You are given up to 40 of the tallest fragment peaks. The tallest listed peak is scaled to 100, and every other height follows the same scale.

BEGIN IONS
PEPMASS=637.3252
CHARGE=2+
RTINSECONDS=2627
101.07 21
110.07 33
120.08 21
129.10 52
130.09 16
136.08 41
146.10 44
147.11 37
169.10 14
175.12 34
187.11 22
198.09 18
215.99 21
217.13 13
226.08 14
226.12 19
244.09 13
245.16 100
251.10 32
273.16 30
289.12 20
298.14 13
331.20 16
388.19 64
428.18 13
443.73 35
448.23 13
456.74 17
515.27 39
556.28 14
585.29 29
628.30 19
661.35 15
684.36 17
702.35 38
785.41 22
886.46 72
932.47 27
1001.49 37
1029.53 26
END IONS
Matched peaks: 245.16 (a2); 886.46 (y8); 388.19 (b3); 129.10 (y1-18); 1001.49 (y9); 147.11 (y1); 443.73 (y8(2+)); 273.16 (b2); 101.07 (Q immonium); 120.08 (F immonium); 331.20 (y3); 130.09 (y1-17); 661.35 (y6); 428.18 (int(DPQS))
Candidate: (+26.02)-VFDPQSDKPSK
Estimated confidence: probable
Mods: an acetaldehyde adduct on the N-terminus
Mass error: +0.7 ppm
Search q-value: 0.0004
Neutral mass: 1272.636 Da
Order not fixed by the main ion series: V1-F2, P4-Q5, S6-K8, P9-S10

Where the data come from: The sample is from Mus musculus. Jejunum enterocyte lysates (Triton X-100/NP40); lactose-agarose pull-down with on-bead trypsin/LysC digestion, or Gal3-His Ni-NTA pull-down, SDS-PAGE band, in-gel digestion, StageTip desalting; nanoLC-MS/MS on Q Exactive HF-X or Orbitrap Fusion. Peptides were generated by digestion with trypsin. Fragmentation used: HCD.